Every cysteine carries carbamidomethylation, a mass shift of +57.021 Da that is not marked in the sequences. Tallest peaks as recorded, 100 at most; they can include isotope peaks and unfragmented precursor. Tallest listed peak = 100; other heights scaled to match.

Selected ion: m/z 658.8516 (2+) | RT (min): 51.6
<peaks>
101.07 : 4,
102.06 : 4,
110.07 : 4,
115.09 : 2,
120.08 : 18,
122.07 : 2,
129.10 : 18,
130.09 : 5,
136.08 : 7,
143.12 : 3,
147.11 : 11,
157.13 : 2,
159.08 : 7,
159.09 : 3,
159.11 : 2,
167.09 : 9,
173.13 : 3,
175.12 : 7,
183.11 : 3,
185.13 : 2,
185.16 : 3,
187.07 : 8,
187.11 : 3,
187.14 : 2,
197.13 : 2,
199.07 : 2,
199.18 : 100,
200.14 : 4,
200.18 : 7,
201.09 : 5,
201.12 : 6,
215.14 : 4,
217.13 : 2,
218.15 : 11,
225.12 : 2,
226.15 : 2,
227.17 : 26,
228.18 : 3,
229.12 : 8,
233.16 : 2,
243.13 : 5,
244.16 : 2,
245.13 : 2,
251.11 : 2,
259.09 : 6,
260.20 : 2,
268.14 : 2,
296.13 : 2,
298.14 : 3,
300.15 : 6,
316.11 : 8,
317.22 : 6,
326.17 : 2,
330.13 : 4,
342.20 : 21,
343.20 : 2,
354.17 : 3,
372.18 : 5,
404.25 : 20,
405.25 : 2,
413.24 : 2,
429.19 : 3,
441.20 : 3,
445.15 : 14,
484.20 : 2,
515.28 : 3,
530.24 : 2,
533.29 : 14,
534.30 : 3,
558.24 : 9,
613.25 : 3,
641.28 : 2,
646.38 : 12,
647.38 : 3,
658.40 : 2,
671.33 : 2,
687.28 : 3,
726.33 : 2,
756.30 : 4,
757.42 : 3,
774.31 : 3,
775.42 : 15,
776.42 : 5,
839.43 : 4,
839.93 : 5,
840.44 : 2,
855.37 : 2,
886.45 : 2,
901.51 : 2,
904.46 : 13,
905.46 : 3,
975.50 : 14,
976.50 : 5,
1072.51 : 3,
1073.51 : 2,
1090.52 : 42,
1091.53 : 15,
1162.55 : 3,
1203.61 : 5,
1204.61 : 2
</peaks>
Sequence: LLDAEEIESVAK
Match confidence: almost certain, 99%
Modified residues: none
Share of listed intensity explained: 76%
Bonds covered: 11 of 11
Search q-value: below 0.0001
Protein: CS domain-containing protein (PTTT1_LOCUS4428, A0A8J9SNE4)
Location: 19-30
Protein's organism: Phaeodactylum tricornutum
Peak annotations: 147.11 (y1), 218.15 (y2), 317.22 (y3), 404.25 (y4), 533.29 (y5), 646.38 (y6), 775.42 (y7), 904.46 (y8), 975.50 (y9), 1090.52 (y10), 1203.61 (y11), 227.17 (b2), 342.20 (b3), 413.24 (b4), 671.33 (b6), 129.10 (y1-H2O), 130.09 (y1-NH3), 200.14 (y2-H2O), 201.12 (y2-NH3), 515.28 (y5-H2O), 886.45 (y8-H2O), 1072.51 (y10-H2O), 199.18 (a2), 159.08 (internal-DA-CO), 159.11 (internal-SV-CO), 187.07 (internal-DA), 187.11 (internal-SV), 201.09 (internal-AE), 215.14 (internal-EI-CO), 225.12 (internal-EI-H2O), 229.12 (internal-LD), 243.13 (internal-EI), 259.09 (internal-EE), 300.15 (internal-LDA), 316.11 (internal-DAE), 330.13 (internal-AEE), 354.17 (internal-EEI-H2O), 372.18 (internal-EEI), 429.19 (internal-LDAE), 445.15 (internal-DAEE), 102.06 (E immonium), 200.18 (a2 isotope), 228.18 (b2 isotope), 343.20 (b3 isotope), 405.25 (y4 isotope), 534.30 (y5 isotope), 647.38 (y6 isotope), 776.42 (y7 isotope), 905.46 (y8 isotope), 976.50 (y9 isotope), 1073.51 (y10-H2O isotope), 1091.53 (y10 isotope), 1204.61 (y11 isotope)

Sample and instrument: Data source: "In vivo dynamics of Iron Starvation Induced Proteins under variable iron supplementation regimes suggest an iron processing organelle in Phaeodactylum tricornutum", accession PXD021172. The sample material stems from Phaeodactylum tricornutum. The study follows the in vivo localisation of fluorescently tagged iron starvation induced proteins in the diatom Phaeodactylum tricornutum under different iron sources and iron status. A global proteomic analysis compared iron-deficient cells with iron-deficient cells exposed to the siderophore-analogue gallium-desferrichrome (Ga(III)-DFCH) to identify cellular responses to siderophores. Experimental condition: material: cells. Proteolysis: trypsin. The mass spectrometer used for acquisition was Q Exactive Plus.